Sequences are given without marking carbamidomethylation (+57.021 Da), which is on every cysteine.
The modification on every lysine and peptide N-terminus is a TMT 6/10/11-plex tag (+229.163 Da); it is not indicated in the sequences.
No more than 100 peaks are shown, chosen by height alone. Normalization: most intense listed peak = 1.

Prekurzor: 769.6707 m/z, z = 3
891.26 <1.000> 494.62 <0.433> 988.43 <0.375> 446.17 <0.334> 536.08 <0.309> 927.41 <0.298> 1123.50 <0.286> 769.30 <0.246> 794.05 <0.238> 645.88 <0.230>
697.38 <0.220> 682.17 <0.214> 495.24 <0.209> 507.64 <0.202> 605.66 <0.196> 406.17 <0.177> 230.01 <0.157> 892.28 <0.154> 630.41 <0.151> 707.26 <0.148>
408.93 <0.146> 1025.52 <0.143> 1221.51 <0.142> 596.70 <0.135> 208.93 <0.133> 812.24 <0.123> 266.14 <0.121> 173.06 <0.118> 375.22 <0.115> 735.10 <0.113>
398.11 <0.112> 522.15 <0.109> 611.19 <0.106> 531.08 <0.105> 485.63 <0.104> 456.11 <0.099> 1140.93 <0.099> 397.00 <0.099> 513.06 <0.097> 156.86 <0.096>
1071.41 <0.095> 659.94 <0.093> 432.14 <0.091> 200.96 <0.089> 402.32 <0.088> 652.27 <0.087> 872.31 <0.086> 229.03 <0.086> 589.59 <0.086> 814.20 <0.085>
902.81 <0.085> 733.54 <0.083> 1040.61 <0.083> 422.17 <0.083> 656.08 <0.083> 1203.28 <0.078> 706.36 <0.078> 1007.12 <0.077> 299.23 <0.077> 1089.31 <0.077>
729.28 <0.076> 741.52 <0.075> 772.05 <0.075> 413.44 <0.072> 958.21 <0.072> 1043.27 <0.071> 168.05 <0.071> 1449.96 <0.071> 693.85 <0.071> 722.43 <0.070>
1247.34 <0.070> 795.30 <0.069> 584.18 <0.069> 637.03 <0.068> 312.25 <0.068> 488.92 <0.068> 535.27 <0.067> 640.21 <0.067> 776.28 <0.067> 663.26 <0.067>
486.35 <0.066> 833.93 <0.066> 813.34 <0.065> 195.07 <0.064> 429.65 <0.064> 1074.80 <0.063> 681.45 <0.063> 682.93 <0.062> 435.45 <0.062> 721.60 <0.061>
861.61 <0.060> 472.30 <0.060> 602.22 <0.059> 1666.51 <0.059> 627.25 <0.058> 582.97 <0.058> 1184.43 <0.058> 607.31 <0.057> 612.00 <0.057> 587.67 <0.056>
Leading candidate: S[Phospho]VDALDDLT[Phospho]PPSTAESGSR
Confidence: 0.99
Alternatives: none
Mods: phosphorylation on S1 and phosphorylation on T9; Formula: C86[13C]4H150N23[15N]O42P2; Calculated monoisotopic mass: 2305.9919 Da; Precursor mass error: -0.7 ppm; Precursor neutral mass: 2305.990 Da
Labelled peaks: b1 (397.00), y4 (406.17), y9^2 (446.17), y10-H2O^2 (485.63), y10^2 (494.62), y5 (535.27), y11-H3PO4^2 (536.08), b4-H3PO4 (584.18), b3 or b9-H3PO4^2 (611.19), b10-H3PO4^2 (659.94), b4 (682.17), b5-H3PO4 (697.38), y7 (707.26), y8-H2O (776.28), b6-H3PO4 (812.24), y9 (891.26), y9 13C (892.28), b15-H3PO4^2 (902.81), b7-H3PO4 (927.41), y10 (988.43), b7 (1025.52), b8-H3PO4 (1040.61), y11-H3PO4 (1071.41), y12-H3PO4 (1184.43), b9-H3PO4 (1221.51)

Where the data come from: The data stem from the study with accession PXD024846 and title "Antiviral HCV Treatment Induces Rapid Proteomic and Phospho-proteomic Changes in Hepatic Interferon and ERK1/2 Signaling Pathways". This one is from Homo sapiens. Experimental condition: material: liver biopsy; clinical group: chronic hepatitis C virus infection; treatment: before and after direct-acting antiviral therapy mixed in TMT plex. Instrument = Orbitrap Fusion. The fragment scans are low resolution (about ±0.5 m/z).